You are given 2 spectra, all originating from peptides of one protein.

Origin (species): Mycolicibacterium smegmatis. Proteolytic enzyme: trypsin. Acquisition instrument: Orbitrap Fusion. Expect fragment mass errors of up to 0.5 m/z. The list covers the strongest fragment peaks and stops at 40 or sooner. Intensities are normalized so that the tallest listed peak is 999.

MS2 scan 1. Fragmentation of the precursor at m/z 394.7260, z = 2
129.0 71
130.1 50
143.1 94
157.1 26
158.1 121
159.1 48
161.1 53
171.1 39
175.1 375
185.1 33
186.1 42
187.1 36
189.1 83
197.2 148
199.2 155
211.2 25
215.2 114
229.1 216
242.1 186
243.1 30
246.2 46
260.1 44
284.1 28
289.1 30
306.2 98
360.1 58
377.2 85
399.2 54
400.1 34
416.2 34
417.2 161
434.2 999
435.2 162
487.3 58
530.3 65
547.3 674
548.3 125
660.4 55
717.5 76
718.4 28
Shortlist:
1. AGLIGMAR (0.99)
Ion assignments: 129.0 [b(2)]; 157.1 [y(1)-H2O]; 158.1 [y(1)-NH3]; 175.1 [y(1)]; 229.1 [y(2)-NH3]; 242.1 [b(3)]; 246.2 [y(2)]; 360.1 [y(3)-NH3]; 377.2 [y(3)]; 416.2 [y(4)-H2O]; 417.2 [y(4)-NH3]; 434.2 [y(4)]; 435.2 [y(4) iso1]; 530.3 [y(5)-NH3]; 547.3 [y(5)]; 548.3 [y(5) iso1]; 660.4 [y(6)]; 717.5 [y(7)]; 718.4 [y(7) iso1]

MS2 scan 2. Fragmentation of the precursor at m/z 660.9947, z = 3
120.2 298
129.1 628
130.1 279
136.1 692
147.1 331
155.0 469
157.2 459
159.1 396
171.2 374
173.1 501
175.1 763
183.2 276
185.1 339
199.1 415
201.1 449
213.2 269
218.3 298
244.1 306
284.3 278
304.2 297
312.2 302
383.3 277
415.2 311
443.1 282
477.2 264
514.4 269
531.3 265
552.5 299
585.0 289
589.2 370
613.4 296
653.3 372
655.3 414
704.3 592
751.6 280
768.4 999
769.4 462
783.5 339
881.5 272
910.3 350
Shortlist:
1. AGVTANVVAPGYIDTEM[Oxidation]TR (0.99)
Ion assignments: 129.1 [b(2)]; 136.1 [immonium Y]; 157.2 [y(1)-H2O]; 175.1 [y(1)]; 383.3 [b(9)-H2O 2+]; 514.4 [b(6)]; 613.4 [b(7)]; 653.3 [y(5)]; 655.3 [prec-H2O 3+]; 768.4 [y(6)]; 769.4 [y(6) iso1]; 783.5 [b(9)]; 881.5 [y(7)]

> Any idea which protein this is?
3-oxoacyl-[acyl-carrier-protein] reductase MabA (mabA, P71534).

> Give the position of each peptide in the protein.
AGLIGMAR (166-173), AGVTANVVAPGYIDTEMTR (182-200).

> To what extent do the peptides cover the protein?
11% of the sequence (27 out of 255 residues).